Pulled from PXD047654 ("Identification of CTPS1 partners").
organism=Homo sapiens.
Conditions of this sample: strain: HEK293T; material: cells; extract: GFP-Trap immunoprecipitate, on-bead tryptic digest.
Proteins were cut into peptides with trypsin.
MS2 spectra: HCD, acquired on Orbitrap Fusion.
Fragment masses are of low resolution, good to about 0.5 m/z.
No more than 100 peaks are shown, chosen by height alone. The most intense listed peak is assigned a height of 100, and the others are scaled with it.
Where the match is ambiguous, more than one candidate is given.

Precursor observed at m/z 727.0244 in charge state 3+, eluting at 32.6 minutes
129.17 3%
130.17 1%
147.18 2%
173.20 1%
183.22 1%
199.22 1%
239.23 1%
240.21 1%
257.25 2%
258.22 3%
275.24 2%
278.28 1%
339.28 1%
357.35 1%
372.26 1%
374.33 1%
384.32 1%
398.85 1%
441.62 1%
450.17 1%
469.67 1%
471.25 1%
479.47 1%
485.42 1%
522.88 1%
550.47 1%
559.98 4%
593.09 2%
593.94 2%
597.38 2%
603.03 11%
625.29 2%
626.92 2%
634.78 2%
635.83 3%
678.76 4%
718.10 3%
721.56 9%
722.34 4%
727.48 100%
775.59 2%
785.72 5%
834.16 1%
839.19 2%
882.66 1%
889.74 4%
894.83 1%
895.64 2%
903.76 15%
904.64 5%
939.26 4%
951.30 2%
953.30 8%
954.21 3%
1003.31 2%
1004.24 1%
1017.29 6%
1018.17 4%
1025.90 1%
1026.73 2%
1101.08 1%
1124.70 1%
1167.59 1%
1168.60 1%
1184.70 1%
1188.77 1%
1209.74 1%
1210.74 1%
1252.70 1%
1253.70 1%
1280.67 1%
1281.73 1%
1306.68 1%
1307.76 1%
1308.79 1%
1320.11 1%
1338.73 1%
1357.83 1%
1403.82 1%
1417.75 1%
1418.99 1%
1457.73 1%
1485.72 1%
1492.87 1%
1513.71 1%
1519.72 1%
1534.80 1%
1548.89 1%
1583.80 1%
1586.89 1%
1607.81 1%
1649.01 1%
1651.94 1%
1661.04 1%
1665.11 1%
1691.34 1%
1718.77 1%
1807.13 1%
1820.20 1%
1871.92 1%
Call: [Gln->pyro-Glu]-QEELRRMEELHNQEVQK
Chance of being right: 99%
Mods: cyclisation to pyroglutamate on the N-terminus | Theoretical neutral mass: 2178.0488 Da | Mass error: +1.2 ppm | Intensity explained: 30% | Cleavages seen: 7 of 16 | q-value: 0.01 | Protein match: Non-POU domain-containing octamer-binding protein (NONO, Q15233) | Location: 320-336 | Protein's organism: Homo sapiens | Observed mass: 2178.051 Da | Stretches of unproven order: Q1-E9, N12-Q13
Assignments: 147.18: y(1), 275.24: y(2), 374.33: y(3), 882.66: y(7), 593.09: b(9)++, 718.10: b(11)++, 839.19: b(13)++, 559.98: b(13)+++, 903.76: b(14)++, 603.03: b(14)+++, 953.30: b(15)++, 635.83: b(15)+++, 1017.29: b(16)++, 678.76: b(16)+++, 129.17: y(1)-H2O, 257.25: y(2)-H2O, 258.22: y(2)-NH3, 357.35: y(3)-NH3, 485.42: y(4)-H2O, 1167.59: b(9)-NH3, 1280.67: b(10)-NH3, 1168.60: b(9)-NH3 13C, 1281.73: b(10)-NH3 13C